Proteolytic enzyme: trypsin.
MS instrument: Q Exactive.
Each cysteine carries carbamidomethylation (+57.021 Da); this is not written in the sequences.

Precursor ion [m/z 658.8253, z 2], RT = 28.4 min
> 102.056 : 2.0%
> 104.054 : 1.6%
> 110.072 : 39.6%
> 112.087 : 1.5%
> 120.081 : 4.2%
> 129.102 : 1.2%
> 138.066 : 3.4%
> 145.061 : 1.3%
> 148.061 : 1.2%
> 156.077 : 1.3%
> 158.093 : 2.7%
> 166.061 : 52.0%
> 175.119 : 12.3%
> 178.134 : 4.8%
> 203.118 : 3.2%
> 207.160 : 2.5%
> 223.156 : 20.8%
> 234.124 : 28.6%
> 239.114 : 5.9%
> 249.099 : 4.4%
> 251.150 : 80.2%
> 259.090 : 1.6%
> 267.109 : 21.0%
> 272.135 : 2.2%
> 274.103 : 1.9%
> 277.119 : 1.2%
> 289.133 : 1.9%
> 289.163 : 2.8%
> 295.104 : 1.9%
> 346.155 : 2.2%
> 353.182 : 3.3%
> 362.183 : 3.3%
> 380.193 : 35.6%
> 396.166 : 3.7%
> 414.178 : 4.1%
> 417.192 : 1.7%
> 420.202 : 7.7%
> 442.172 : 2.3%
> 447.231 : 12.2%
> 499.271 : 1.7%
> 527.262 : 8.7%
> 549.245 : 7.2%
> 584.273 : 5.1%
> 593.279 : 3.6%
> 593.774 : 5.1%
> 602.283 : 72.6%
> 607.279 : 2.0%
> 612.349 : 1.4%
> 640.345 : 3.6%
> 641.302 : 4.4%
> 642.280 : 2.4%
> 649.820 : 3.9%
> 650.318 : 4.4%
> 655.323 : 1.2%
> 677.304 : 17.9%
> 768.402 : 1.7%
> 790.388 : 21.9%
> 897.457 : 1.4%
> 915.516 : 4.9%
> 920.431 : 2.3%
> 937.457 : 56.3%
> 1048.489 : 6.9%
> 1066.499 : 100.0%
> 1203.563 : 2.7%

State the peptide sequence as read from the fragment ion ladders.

Precursor m/z 658.8253 at 2+ works out to 1315.636 Da neutral mass.

Reading the y ions from the C-terminus, with water plus a proton (19.018) as the start:
y1 175.119: +156.101 = R
y2 289.163: +114.044 = N
y3 420.202: +131.039 = M
y4 549.245: +129.043 = E
y5 677.304: +128.059 = Q
y6 790.388: +113.084 = L/I
y7 937.457: +147.069 = F
y8 1066.499: +129.042 = E
y9 1203.563: +137.064 = H
Remainder from the last y ion to MH+: 113.08 = L/I

Reading the b ions from the N-terminus, with a proton (1.007) as the start:
b2 251.150: +250.143 = maybe H + L/I; order not shown
b3 380.193: +129.043 = E
b4 527.262: +147.069 = F
b5 640.345: +113.083 = L/I
b6 768.402: +128.057 = Q

Result: IHEFLQEMNR, 1315.634 Da (calculated). These steps cannot tell L from I.

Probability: 0.99
Interpreted peaks: imm. E 102.056, imm. M 104.054, imm. H 110.072, imm. R-17 112.087, imm. F 120.081, y1-17 158.093, y1 175.119, a2 223.156, HE-28 internal 239.114, HE-18 internal 249.099, b2 251.150, HE internal 267.109, y2-17 272.135, EF internal 277.119, y2 289.163, b3-18 362.183, b3 380.193, HEF-18 internal 396.166, HEF internal 414.178, y3 420.202, a4 499.271, b4 527.262, y4 549.245, y9-18(2+) 593.279, y9-17(2+) 593.774, y9(2+) 602.283, a5 612.349, b5 640.345, precursor-18(2+) 649.820, precursor-17(2+) 650.318, y5 677.304, b6 768.402, y6 790.388, y7-17 920.431, y7 937.457, y8-18 1048.489, y8 1066.499, y9 1203.563